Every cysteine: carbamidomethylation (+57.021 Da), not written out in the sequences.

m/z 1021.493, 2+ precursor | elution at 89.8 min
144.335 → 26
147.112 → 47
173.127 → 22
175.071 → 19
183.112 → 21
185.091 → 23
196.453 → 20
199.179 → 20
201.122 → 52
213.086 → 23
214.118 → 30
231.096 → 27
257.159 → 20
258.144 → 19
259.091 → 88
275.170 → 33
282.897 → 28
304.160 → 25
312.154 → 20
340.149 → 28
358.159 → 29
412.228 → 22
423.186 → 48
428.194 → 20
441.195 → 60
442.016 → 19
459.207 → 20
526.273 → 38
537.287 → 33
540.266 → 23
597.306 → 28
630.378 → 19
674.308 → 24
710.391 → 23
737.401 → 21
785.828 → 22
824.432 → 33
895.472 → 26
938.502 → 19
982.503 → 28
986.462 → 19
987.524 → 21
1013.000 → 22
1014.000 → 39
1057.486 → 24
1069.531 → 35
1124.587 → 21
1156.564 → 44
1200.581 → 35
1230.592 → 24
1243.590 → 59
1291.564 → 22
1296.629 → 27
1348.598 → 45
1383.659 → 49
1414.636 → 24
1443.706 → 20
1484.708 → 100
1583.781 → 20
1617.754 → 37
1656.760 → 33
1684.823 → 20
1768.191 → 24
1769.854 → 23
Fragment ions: 147.11: y_1; 201.12: y_2-NH3; 231.10: a_2; 257.16: y_3-H2O; 258.14: y_3-NH3; 259.09: b_2; 275.17: y_3; 340.15: b_3-H2O; 358.16: b_3; 412.23: y_4; 441.20: b_4-H2O; 459.21: b_4; 526.27: y_5; 540.27: b_5-H2O; 597.31: y_6; 710.39: y_7; 938.50: y_9; 1124.59: y_10; 1296.63: y_12; 1383.66: y_13; 1484.71: y_14; 1583.78: y_15; 1684.82: y_16
Likeliest peptide: EEVTVTSGDWEVLANHGAK
Confidence: high
Other possibilities: nothing close
PTMs: none; Monoisotopic mass: 2040.9752 Da; Explained intensity: 42%; Cleavages seen: 14 of 18; Organism: Sparus aurata; Precursor neutral mass: 2040.971 Da; Order taken from the database: G8-D9, E11-V12, G17-A18

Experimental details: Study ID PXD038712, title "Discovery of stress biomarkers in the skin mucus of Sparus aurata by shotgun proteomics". Sample: Sparus aurata. Conditions of this sample: material: skin mucus; treatment: hypoxia. The digesting enzyme was trypsin. Acquisition was done on Q Exactive.